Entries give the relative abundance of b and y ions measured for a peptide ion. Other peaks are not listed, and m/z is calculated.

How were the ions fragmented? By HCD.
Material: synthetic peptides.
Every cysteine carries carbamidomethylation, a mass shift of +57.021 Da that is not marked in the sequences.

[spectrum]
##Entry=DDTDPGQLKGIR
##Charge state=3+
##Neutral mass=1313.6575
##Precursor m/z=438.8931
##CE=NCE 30
434.772: 100.0 y8++
231.061: 11.0 b2
386.245: 9.0 y7++
345.224: 8.0 y3
771.484: 8.0 y7
473.319: 7.0 y4
586.404: 7.0 y5
868.536: 6.0 y8
492.285: 5.0 y9++
542.809: 4.0 y10++
175.119: 3.0 y1
714.462: 3.0 y6
357.735: 2.0 y6++

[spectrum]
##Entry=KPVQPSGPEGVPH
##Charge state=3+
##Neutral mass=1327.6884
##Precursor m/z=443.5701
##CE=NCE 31
253.130: 100.0 y2
318.161: 57.0 y6++
694.388: 35.0 b7
453.282: 34.0 b4
409.219: 22.0 y4
538.262: 16.0 y5
156.077: 14.0 y1
692.336: 10.0 y7
438.714: 9.0 y9++
635.315: 9.0 y6
346.672: 8.0 y7++
637.367: 8.0 b6
325.223: 7.0 b3
226.155: 6.0 b2
779.368: 3.0 y8
227.145: 2.0 b4++
319.187: 2.0 b6++
352.198: 2.0 y3
396.224: 1.0 b8++

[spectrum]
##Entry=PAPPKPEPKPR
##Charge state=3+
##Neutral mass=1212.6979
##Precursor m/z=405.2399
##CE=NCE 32
523.311: 100.0 y9++
723.415: 81.0 y6
497.319: 48.0 y4
169.097: 34.0 b2
474.785: 25.0 y8++
948.562: 22.0 y8
249.163: 18.0 y4++
362.211: 16.0 y6++
426.259: 12.0 y7++
272.172: 11.0 y2
558.830: 7.0 y10++
851.510: 7.0 y7
626.362: 5.0 y5
175.119: 3.0 y1
266.150: 3.0 b3
363.203: 2.0 b4
400.267: 2.0 y3
717.393: 1.0 b7